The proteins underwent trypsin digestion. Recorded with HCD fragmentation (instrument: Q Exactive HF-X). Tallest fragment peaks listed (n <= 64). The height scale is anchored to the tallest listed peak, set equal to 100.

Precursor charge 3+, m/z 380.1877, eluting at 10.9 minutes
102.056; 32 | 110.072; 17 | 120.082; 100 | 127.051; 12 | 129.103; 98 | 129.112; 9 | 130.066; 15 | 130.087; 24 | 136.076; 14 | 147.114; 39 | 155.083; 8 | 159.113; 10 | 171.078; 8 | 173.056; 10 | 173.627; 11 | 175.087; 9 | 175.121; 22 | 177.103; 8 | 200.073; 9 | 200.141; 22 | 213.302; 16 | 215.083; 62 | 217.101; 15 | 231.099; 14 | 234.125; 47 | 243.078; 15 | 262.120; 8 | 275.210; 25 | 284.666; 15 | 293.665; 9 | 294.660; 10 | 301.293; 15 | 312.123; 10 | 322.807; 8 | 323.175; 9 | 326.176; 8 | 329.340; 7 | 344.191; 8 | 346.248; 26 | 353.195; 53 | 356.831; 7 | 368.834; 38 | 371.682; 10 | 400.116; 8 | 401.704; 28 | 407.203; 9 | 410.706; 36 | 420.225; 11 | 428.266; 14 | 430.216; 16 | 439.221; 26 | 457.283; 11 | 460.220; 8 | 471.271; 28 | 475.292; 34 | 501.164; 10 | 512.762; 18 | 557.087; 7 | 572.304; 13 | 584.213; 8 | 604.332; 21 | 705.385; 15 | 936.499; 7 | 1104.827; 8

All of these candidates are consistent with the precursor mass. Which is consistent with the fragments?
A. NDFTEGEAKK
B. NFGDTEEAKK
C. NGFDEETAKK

Select B (NFGDTEEAKK).

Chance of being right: 99%
Labelled peaks:
147.114,y1
275.210,y2
346.248,y3
173.627,y3²⁺
475.292,y4
604.332,y5
705.385,y6
353.195,y6²⁺
410.706,y7²⁺
439.221,y8²⁺
262.120,b2
129.103,y1-H2O
130.087,y1-NH3
457.283,y4-H2O
293.665,y5-H2O²⁺
344.191,y6-H2O²⁺
401.704,y7-H2O²⁺
430.216,y8-H2O²⁺
234.125,a2
173.056,internal-GD
200.141,internal-AK
231.099,internal-TE
102.056,Imm-E
120.082,Imm-F